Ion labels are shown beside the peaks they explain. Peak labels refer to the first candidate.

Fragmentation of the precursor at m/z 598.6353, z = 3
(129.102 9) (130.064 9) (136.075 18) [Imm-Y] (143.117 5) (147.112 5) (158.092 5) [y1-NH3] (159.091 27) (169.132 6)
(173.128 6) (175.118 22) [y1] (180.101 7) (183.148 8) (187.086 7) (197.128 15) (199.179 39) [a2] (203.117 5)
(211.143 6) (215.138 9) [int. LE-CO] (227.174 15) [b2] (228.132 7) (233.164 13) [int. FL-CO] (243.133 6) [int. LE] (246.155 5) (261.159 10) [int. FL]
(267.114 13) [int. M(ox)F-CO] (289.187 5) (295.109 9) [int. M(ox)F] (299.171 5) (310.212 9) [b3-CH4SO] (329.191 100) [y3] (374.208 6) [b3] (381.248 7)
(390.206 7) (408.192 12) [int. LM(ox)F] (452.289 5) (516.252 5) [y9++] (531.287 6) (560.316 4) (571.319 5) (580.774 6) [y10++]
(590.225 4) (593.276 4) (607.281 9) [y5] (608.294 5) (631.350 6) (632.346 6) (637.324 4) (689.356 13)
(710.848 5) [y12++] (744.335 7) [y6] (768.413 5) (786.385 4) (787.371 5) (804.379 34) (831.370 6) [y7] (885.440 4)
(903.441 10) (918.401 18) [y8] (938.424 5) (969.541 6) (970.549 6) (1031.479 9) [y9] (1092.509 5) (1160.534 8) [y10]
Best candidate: LLM(ox)FLEISSHYDPGR (prob. 99%)
Modifications: oxidation on M3
Calculated mass: 1792.8818 Da
Explained intensity: 54%
Bonds covered: 10 of 14
Precursor neutral mass: 1792.884 Da

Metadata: The sample originates from Mus musculus. Sample details: treatment: proximity labeling with Lamp1 bait. The digestion used trypsin. Instrument = Q Exactive; fragmentation = HCD.